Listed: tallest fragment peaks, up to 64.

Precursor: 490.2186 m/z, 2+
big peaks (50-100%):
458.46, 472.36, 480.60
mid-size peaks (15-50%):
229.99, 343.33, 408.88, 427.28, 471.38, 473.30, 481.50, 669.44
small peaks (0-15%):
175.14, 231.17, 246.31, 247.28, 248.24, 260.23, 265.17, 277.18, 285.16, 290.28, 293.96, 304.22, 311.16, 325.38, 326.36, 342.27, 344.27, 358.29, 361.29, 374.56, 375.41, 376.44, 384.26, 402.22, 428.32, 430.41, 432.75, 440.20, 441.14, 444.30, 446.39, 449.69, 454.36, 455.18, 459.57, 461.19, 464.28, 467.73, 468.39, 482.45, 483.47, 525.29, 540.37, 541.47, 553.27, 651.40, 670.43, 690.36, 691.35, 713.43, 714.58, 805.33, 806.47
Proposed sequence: YM[Oxidation]EIHDR [0.99]
Modifications: oxidation on M2
Monoisotopic mass: 978.4229 Da
Precursor mass error: -0.3 ppm
Cleavages seen: 6 of 6
Neutral mass: 978.423 Da
Order taken from the database: none
Identified fragments: 175.14 = y1, 290.28 = y2, 427.28 = y3, 540.37 = y4, 669.44 = y5, 408.88 = y6^2+, 311.16 = b2, 440.20 = b3, 553.27 = b4, 690.36 = b5, 805.33 = b6, 651.40 = y5-H2O, 525.29 = a4, 428.32 = y3 iso1, 541.47 = y4 iso1, 670.43 = y5 iso1, 691.35 = b5 iso1, 806.47 = b6 iso1

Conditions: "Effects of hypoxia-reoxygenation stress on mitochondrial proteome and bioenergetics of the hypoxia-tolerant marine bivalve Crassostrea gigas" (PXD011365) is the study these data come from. The origin of the sample is Magallana gigas. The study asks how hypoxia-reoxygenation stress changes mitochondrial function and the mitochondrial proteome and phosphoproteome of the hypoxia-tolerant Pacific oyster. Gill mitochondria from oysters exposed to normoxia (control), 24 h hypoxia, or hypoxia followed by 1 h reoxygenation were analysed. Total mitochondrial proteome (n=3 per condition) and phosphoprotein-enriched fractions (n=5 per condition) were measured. The peptides come from proteins digested with trypsin. The data were collected using CID fragmentation. Low-resolution MS/MS; allow 0.5 m/z on fragment masses.